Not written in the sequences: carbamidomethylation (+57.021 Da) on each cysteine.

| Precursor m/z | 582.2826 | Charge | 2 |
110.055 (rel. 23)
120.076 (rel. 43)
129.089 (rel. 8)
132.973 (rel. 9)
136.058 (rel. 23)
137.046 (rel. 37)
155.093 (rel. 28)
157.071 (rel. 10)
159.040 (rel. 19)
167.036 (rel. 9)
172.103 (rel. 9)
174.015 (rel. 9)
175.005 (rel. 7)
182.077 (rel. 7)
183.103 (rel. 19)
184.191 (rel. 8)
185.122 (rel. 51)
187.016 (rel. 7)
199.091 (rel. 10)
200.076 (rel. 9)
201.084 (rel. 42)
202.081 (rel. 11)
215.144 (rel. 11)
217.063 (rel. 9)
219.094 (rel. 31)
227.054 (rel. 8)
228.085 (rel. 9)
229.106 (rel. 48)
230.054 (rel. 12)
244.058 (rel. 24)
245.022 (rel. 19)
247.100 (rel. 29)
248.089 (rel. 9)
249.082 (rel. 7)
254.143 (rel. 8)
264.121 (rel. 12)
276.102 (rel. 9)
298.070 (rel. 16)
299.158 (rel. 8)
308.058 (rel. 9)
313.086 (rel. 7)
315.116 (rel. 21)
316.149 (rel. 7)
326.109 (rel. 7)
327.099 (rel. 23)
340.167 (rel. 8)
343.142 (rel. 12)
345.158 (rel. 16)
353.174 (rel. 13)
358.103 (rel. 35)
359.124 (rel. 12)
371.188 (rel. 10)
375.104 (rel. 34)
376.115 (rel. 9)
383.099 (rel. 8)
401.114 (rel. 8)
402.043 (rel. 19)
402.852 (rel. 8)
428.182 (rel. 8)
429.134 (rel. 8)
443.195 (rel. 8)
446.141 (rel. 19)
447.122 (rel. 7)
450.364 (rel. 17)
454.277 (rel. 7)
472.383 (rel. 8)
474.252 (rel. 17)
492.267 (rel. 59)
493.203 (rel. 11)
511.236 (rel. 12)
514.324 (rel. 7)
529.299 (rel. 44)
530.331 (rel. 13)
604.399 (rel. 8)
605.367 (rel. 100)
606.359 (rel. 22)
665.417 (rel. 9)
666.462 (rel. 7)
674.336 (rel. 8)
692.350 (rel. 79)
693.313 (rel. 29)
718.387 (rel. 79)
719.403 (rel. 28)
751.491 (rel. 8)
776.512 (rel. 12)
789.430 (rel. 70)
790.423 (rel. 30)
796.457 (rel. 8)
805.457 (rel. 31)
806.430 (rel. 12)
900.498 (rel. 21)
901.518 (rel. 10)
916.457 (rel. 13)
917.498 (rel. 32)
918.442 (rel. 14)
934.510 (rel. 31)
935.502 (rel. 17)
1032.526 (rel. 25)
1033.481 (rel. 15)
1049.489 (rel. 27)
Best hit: MDQAIIFCR(+10) [0.99]
PTMs: a heavy SILAC label on R9
Theoretical neutral mass: 1162.5503 Da
Error: +0.3 ppm
Share of listed intensity explained: 19%
Bonds covered: 6 of 8
Protein match: ATP-dependent RNA helicase DDX1 (DDX1, Q92499)
Location: 506-514
Residues whose order the peaks leave open: I5-F7
Fragment assignments: y1 at 185.122 | y2 at 345.158 | b3-NH3 at 358.103 | b4-NH3 at 429.134 | y5 at 718.387 | y6 at 789.430 | y6 13C at 790.423 | y7-NH3 at 900.498 | y7 at 917.498 | y8 at 1032.526

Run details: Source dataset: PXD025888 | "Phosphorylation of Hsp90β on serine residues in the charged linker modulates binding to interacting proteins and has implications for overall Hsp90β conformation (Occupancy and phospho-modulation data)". Sample source (organism): Homo sapiens. Mass spectrometer used: Orbitrap Fusion.